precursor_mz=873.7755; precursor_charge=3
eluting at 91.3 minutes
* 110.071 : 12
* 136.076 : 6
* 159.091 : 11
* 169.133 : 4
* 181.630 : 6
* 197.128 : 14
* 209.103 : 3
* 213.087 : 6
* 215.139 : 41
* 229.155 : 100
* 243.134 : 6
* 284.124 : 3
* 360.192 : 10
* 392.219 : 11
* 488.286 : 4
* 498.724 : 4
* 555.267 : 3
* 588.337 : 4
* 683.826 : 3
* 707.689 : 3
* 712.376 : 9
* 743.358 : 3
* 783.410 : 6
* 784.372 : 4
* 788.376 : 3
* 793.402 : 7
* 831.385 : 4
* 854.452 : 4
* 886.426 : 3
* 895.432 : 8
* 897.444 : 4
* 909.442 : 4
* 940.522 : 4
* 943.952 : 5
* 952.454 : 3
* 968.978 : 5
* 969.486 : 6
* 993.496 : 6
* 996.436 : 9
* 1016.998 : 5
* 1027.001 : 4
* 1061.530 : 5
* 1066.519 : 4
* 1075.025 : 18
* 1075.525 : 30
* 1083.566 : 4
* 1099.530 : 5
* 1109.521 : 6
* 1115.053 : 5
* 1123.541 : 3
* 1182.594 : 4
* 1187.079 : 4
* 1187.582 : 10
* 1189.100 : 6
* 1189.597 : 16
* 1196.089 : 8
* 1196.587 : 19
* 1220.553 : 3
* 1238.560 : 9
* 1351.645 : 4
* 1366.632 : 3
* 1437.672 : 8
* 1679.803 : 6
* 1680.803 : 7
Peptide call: ELPDANTRPEDLWAAHSKPVYPL
Estimated confidence: 90%
Modified residues: none
Elemental formula: C119H179N31O36
Precursor mass error: -3.1 ppm
Intensity explained: 63%
Cleavages seen: 10 of 22
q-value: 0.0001
Cleavage: one end was not made by the enzyme
Marked peaks: y2 at 229.155 | a2 at 215.139 | b21++ isotope at 1196.587 | y21++ isotope at 1189.597 | internal-PV at 197.128 | Imm-H at 110.071 | Imm-W at 159.091 | y3 at 392.219 | internal-PVY at 360.192 | b21-NH3++ at 1187.582 | b11 at 1238.560 | b21++ at 1196.089 | b15 isotope at 1680.803 | y21++ at 1189.100 | b2 at 243.134 | Imm-Y at 136.076 | b15 at 1679.803 | internal-PD at 213.087 | b17-NH3++ at 943.952 | y5 at 588.337 | y8 at 940.522 | internal-PV-CO at 169.133 | internal-KPVY at 488.286 | b21-H2O++ at 1187.079 | b8 at 897.444 | b12 at 1351.645 | internal-AH at 209.103 | b17++ at 952.454 | internal-PDA at 284.124 | b10 at 1123.541 | b11-H2O at 1220.553

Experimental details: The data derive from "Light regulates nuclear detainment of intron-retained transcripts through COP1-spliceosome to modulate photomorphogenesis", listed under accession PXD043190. The sample under study is from Arabidopsis thaliana. Experimental condition: genotype: DCS3 overexpression (HA tag); treatment: immunoprecipitation bait DCS3 (HA tag). Protein cleavage by trypsin. Instrument: Orbitrap Fusion (fragmentation by HCD).